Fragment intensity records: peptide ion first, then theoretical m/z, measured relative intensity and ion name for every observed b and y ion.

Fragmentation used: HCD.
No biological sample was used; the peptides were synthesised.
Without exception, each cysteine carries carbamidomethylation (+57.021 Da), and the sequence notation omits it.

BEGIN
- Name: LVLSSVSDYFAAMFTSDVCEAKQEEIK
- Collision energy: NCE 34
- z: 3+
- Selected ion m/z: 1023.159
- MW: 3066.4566
#mass|I(rel)|annotation
147.113|93|y1+
213.160|999|b2+
260.197|122|y2+
326.244|167|b3+
389.239|41|y3+
413.276|61|b4+
518.282|98|y4+
567.777|19|y9++
646.341|167|y5+
718.340|31|y12++
768.864|51|y13++
774.436|175|y6+
842.398|66|y14++
845.473|130|y7+
907.919|44|y15++
943.437|48|y16++
974.515|77|y8+
978.956|55|y17++
1052.490|47|y18++
1134.022|35|y19++
1134.546|237|y9+
1191.535|19|y20++
1233.614|150|y10+
1235.051|36|y21++
1328.101|26|y23++
1348.641|77|y11+
1371.617|16|y24++
1435.673|170|y12+
1536.721|190|y13+
1683.789|143|y14+
1814.830|83|y15+
1885.867|45|y16+
1956.904|29|y17+
END

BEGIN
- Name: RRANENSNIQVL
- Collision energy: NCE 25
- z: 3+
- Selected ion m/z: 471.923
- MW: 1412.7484
#mass|I(rel)|annotation
132.102|110|y1+
231.170|113|y2+
414.707|15|b7++
471.729|491|b8++
528.271|299|b9++
592.300|999|b10++
641.834|311|b11++
END

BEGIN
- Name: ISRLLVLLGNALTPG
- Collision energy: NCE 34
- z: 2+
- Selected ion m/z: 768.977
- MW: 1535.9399
#mass|I(rel)|annotation
173.092|999|y2+
201.123|4|b2+
274.140|191|y3+
357.224|22|b3+
454.818|23|b8++
470.309|17|b4+
483.329|23|b9++
540.350|71|b10++
575.869|295|b11++
583.393|53|b5+
682.461|127|b6+
682.935|43|b13++
795.545|144|b7+
908.629|121|b8+
965.651|74|b9+
1079.693|75|b10+
1150.731|157|b11+
1263.815|98|b12+
1364.862|189|b13+
END

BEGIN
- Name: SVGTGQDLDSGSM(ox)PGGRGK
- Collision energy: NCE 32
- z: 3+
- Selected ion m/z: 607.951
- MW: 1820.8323
#mass|I(rel)|annotation
147.113|144|y1+
187.108|484|b2+
244.129|170|b3+
475.230|146|y10++
532.743|138|y11++
571.331|894|y6+
589.285|212|y12++
646.799|179|y13++
739.339|539|y15++
789.862|127|y16++
805.398|120|y8+
809.860|241|b17++
818.373|999|y17++
873.395|123|b9+
949.452|220|y10+
1064.479|158|y11+
END